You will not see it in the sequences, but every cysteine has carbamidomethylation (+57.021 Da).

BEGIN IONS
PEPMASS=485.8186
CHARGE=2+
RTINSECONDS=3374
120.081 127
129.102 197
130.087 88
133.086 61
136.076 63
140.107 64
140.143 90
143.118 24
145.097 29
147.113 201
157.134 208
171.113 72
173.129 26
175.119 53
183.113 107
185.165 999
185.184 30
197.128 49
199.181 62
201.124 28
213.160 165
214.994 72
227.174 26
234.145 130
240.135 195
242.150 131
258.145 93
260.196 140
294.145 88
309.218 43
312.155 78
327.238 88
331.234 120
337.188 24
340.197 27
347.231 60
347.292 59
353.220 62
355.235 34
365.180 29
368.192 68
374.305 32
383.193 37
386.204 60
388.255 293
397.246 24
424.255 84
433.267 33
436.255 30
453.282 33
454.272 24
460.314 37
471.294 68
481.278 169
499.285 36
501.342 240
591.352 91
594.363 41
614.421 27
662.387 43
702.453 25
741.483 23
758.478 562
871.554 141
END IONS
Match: VLGSILGALK - 99%
Elemental formula: C45H83N11O12
Share of listed intensity explained: 61%
Cleavages seen: 8 of 9
Protein match: Splicing factor 3B subunit 1 (Sf3b1, Q99NB9)
Location: 989-998
Precursor neutral mass: 969.623 Da
Specificity: one end was not made by the enzyme
Explained peaks: 147.113: y(1) +K | 260.196: y(2) +L | 331.234: y(3) +A | 388.255: y(4) +G | 501.342: y(5) +L | 614.421: y(6) +I | 758.478: y(8) +GS | 871.554: y(9) +L | 213.160: b(2) +VL | 129.102: y(1)-H2O | 130.087: y(1)-NH3 | 185.165: a(2) | 143.118: internal LG-CO | 171.113: internal LG | 173.129: internal SI-CO | 183.113: internal SI-H2O | 199.181: internal IL-CO | 201.124: internal SI | 227.174: internal IL | 240.135: internal LGS-H2O | 242.150: internal LGA | 258.145: internal LGS | 355.235: internal ILGA

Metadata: The sample was taken from Mus musculus. Splenic dendritic cells (Flt3-L expanded) lysed; reduced (TCEP), alkylated (iodoacetamide), digested with Lys-C, trypsin and Glu-C; C18 desalted. Easy nLC 1000, 120 min gradient, Q Exactive HF positive DDA top15 HCD; technical duplicates. Protease used: trypsin. Recorded on Q Exactive HF.